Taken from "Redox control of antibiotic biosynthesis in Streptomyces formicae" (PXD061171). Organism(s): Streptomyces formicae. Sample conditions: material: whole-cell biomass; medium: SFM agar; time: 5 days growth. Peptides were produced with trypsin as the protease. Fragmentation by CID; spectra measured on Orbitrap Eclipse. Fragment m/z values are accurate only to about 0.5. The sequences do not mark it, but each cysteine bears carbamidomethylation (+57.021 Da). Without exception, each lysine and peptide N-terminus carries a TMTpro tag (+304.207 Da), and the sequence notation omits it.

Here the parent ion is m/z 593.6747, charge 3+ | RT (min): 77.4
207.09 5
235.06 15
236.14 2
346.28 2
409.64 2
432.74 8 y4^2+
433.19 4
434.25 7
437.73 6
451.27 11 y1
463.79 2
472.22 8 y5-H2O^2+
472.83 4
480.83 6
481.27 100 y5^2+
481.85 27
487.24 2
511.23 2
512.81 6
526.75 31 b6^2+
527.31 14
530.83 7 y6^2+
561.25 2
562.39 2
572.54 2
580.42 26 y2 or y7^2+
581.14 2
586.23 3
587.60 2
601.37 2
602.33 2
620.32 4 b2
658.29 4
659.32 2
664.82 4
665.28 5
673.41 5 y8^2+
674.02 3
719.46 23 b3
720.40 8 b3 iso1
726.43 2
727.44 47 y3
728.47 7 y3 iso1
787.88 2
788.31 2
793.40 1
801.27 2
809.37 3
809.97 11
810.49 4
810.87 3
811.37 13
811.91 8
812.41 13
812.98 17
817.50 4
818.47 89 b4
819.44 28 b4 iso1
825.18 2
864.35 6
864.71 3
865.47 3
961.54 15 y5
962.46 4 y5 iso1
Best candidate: EWVVPHFEK
Conf.: secure, 99%
Modified residues: only the fixed ones; Molecular formula: C73[13C]14H129N15[15N]4O20; Calculated monoisotopic mass: 1778.0012 Da; Mass error: +0.6 ppm; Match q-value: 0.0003